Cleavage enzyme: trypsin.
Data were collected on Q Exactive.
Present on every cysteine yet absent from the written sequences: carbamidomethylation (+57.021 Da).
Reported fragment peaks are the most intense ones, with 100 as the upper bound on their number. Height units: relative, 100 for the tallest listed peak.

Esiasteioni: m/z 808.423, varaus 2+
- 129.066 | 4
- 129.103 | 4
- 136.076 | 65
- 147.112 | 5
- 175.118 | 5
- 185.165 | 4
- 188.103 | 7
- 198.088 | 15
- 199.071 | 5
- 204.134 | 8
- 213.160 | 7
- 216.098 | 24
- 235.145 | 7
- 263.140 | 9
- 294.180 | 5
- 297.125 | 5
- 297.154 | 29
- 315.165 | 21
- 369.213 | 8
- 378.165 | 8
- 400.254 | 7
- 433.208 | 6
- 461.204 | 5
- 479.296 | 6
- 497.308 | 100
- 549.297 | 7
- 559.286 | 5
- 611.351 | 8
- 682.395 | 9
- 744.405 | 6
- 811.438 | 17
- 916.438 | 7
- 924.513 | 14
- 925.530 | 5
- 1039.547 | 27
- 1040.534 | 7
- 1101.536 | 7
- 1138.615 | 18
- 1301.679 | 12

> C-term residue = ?
Lysine (K).

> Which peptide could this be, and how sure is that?
1. QSVYVDLEANPPVGK 0.99

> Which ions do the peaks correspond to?
147.112 (y1) | 204.134 (y2) | 400.254 (y4) | 497.308 (y5) | 611.351 (y6) | 682.395 (y7) | 811.438 (y8) | 924.513 (y9) | 1039.547 (y10) | 1138.615 (y11) | 1301.679 (y12) | 744.405 (y14(2+)) | 216.098 (b2) | 315.165 (b3) | 129.103 (y1-18) | 198.088 (b2-18) | 199.071 (b2-17) | 297.154 (b3-18) | 461.204 (b4-17) | 559.286 (b5-18) | 916.438 (b8-18) | 1101.536 (b10-18) | 188.103 (a2) | 235.145 (internal VY-28) | 263.140 (internal VY) | 294.180 (internal PPV) | 378.165 (internal YVD) | 136.076 (Imm-Y)